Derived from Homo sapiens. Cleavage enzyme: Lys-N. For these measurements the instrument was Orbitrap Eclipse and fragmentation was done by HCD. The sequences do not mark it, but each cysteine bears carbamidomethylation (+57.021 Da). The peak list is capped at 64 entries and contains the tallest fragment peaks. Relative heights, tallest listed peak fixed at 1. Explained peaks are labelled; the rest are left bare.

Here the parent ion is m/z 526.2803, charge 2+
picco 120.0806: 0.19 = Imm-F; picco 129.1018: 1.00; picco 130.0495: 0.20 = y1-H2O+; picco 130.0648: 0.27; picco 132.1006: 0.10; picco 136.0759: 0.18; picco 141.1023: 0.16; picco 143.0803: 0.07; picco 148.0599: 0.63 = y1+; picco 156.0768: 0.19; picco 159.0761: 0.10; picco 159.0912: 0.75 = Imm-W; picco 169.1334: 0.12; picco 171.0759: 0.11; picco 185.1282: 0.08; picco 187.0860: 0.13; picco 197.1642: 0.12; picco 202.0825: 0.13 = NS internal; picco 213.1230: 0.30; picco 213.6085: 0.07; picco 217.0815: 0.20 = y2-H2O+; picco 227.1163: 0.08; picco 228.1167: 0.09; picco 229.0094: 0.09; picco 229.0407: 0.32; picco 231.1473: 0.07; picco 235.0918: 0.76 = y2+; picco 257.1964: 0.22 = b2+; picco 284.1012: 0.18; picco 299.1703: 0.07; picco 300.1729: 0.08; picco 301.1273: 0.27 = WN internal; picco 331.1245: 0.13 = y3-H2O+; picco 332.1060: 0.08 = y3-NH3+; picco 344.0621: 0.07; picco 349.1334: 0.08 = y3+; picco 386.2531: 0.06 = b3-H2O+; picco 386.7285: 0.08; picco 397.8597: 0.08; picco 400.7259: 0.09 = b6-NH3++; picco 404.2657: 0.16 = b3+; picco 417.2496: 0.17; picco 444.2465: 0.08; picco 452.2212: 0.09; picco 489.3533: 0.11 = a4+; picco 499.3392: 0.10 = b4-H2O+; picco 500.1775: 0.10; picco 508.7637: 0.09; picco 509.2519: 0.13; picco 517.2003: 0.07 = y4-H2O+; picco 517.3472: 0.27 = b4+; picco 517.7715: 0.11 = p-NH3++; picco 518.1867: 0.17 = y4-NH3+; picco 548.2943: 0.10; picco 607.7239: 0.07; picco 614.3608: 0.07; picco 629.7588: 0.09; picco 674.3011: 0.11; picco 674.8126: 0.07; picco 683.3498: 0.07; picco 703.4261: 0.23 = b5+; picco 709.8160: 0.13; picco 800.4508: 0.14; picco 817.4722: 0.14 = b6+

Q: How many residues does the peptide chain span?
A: Length: 8 residues.

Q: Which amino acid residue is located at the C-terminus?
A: Glutamate (E).

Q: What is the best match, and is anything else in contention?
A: KKFIWNSE (confidence 0.99)